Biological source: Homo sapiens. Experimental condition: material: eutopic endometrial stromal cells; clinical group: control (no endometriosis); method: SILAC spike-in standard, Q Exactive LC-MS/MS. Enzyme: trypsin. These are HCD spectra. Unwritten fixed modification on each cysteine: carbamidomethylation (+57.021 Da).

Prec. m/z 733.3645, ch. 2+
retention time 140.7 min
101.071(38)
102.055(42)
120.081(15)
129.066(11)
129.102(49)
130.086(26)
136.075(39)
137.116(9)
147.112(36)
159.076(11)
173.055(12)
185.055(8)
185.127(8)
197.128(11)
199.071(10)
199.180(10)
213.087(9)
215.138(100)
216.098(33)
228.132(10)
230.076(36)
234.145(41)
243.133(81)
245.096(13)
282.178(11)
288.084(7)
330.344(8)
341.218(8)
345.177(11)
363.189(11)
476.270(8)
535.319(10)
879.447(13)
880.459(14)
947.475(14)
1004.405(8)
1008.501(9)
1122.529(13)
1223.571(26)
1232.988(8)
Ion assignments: 101.071 imm. Q; 102.055 imm. E; 120.081 imm. F; 129.102 y1-H2O; 130.086 y1-NH3; 147.112 y1; 215.138 a2; 216.098 int TN; 234.145 y2; 243.133 b2; 345.177 y3-H2O; 363.189 y3; 476.270 y4; 879.447 y7; 1008.501 y8; 1122.529 y9; 1223.571 y10
First choice: LETNEFQQLQ[Deamidated]SK
Est. probability: 0.98
Modified residues: deamidation on Q10 | Molecular formula: C63H100N16O24 | Theoretical neutral mass: 1464.7096 Da | Error: +3.3 ppm | Backbone bonds with an ion: 8 of 11 | Source protein: Inhibitor of nuclear factor kappa-B kinase-interacting protein (IKBIP, Q70UQ0) | Organism: Homo sapiens | Order not shown by the fragments: L1-E2, F6-Q8